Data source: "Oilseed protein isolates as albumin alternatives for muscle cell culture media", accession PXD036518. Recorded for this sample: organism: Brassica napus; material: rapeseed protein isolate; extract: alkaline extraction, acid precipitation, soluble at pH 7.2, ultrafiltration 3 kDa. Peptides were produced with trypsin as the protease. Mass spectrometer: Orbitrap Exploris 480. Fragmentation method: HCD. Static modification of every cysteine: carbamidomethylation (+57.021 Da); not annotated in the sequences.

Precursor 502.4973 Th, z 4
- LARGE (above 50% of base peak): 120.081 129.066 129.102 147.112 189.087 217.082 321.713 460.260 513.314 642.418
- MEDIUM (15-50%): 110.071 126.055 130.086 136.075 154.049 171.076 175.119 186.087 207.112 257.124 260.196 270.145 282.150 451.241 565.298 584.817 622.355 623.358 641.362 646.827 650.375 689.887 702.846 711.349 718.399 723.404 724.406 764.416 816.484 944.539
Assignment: SEAGQIEYLDHNHPQIR (99%)
Mods: none; Precursor error: -0.3 ppm; Share of listed intensity explained: 36%; Source protein: 11S globulin (BnaA08g13680D, A0A078FMU9); Residues: 53-69; Organism: Brassica napus; Measured neutral mass: 2005.960 Da; Residues the ladder does not order: S1-E2, A3-I6, L9-D10, P14-I16
Ion assignments:
m/z 110.071: H immonium
m/z 136.075: Y immonium
m/z 175.119: y1
m/z 189.087: a2
m/z 217.082: b2
m/z 257.124: internal-AGQ
m/z 451.241: y7++
m/z 513.314: y4
m/z 565.298: y9++
m/z 646.827: y10++
m/z 650.375: y5
m/z 711.349: y11++
m/z 764.416: y6